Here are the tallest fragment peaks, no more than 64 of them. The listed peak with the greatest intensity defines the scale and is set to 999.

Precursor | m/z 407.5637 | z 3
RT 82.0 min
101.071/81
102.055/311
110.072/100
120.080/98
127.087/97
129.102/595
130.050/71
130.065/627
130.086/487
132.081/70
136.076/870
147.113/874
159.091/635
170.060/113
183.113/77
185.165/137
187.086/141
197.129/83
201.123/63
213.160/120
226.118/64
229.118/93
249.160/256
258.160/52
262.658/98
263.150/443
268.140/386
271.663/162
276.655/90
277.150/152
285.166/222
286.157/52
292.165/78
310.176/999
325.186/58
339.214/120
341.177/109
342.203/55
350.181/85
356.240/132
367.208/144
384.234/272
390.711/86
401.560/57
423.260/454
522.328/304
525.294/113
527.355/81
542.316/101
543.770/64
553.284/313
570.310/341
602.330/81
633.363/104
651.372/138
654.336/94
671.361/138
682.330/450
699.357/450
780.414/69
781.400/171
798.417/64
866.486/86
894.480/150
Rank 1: QRVWEVLYK
How sure: 0.99
PTMs: none
Chemical formula: C58H89N15O14
Mass error: -1.7 ppm
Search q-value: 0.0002
Source protein: AAEL000827-PA (AaeL_AAEL000827, Q17N06)
Location: 150-158
Taxon: Aedes aegypti
Residues whose order the peaks leave open: Q1-R2
What each peak is:
101.071/81 <a1>
102.055/311 <E immonium>
110.072/100 <unassigned>
120.080/98 <unassigned>
127.087/97 <unassigned>
129.102/595 <y1-H2O>
130.050/71 <unassigned>
130.065/627 <unassigned>
130.086/487 <y1-NH3>
132.081/70 <unassigned>
136.076/870 <Y immonium>
147.113/874 <y1>
159.091/635 <W immonium>
170.060/113 <unassigned>
183.113/77 <unassigned>
185.165/137 <VL-CO internal>
187.086/141 <unassigned>
197.129/83 <unassigned>
201.123/63 <EV-CO internal>
213.160/120 <VL internal>
226.118/64 <unassigned>
229.118/93 <EV internal>
249.160/256 <unassigned>
258.160/52 <VW-CO internal>
262.658/98 <unassigned>
263.150/443 <unassigned>
268.140/386 <b2-NH3>
271.663/162 <unassigned>
276.655/90 <b4-H2O^2>
277.150/152 <b4-NH3^2>
285.166/222 <b2>
286.157/52 <VW internal>
292.165/78 <y2-H2O>
310.176/999 <y2>
325.186/58 <unassigned>
339.214/120 <unassigned>
341.177/109 <b5-H2O^2>
342.203/55 <EVL internal>
350.181/85 <b5^2>
356.240/132 <a3>
367.208/144 <b3-NH3>
384.234/272 <b3>
390.711/86 <b6-H2O^2>
401.560/57 <p-H2O^3>
423.260/454 <y3>
522.328/304 <y4>
525.294/113 <unassigned>
527.355/81 <unassigned>
542.316/101 <a4>
543.770/64 <unassigned>
553.284/313 <b4-NH3>
570.310/341 <b4>
602.330/81 <unassigned>
633.363/104 <y5-H2O>
651.372/138 <y5>
654.336/94 <unassigned>
671.361/138 <a5>
682.330/450 <b5-NH3>
699.357/450 <b5>
780.414/69 <b6-H2O>
781.400/171 <b6-NH3>
798.417/64 <b6>
866.486/86 <unassigned>
894.480/150 <b7-NH3>

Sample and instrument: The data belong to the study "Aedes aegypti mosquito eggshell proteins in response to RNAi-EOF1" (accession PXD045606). The sample derives from Aedes aegypti aegypti. The sample: material: eggshell from mature ovarian follicles; extract: 6 M guanidine hydrochloride extraction, gel band; time: 4 days after blood meal. Proteolysis: trypsin. The mass spectrometer was Q Exactive Plus.